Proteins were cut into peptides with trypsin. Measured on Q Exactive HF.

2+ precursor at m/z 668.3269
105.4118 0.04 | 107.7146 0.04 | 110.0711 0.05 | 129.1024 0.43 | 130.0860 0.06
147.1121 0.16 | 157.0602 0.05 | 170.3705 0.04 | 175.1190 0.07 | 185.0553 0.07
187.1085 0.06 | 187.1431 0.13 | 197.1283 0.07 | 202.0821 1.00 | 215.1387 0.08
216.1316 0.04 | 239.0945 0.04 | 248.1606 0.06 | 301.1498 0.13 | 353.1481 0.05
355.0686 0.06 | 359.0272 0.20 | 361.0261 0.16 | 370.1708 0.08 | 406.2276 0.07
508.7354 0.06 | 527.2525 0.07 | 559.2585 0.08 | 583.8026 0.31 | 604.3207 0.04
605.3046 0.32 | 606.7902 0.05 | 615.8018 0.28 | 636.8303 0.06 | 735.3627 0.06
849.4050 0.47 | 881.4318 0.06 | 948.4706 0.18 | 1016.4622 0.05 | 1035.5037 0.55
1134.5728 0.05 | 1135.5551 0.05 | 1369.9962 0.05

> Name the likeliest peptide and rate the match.
SNVSVNNSQGTTK [near certain]

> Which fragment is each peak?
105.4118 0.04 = ? | 107.7146 0.04 = ? | 110.0711 0.05 = ? | 129.1024 0.43 = y1-H2O | 130.0860 0.06 = y1-NH3
147.1121 0.16 = y1 | 157.0602 0.05 = ? | 170.3705 0.04 = ? | 175.1190 0.07 = ? | 185.0553 0.07 = b2-NH3
187.1085 0.06 = internal VS | 187.1431 0.13 = ? | 197.1283 0.07 = ? | 202.0821 1.00 = b2 | 215.1387 0.08 = ?
216.1316 0.04 = ? | 239.0945 0.04 = ? | 248.1606 0.06 = y2 | 301.1498 0.13 = b3 | 353.1481 0.05 = ?
355.0686 0.06 = ? | 359.0272 0.20 = ? | 361.0261 0.16 = ? | 370.1708 0.08 = b4-H2O | 406.2276 0.07 = y4
508.7354 0.06 = ? | 527.2525 0.07 = ? | 559.2585 0.08 = ? | 583.8026 0.31 = ? | 604.3207 0.04 = ?
605.3046 0.32 = ? | 606.7902 0.05 = ? | 615.8018 0.28 = y12-H2O^2 | 636.8303 0.06 = ? | 735.3627 0.06 = y7
849.4050 0.47 = y8 | 881.4318 0.06 = ? | 948.4706 0.18 = y9 | 1016.4622 0.05 = ? | 1035.5037 0.55 = y10
1134.5728 0.05 = y11 | 1135.5551 0.05 = ? | 1369.9962 0.05 = ?

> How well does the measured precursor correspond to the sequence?
Taking 668.3286 as the calculated m/z, the error equals -2.5 ppm.

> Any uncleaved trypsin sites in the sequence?
No.

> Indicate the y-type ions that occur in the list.
y1, y2, y4, y7, y8, y9, y10 and y11.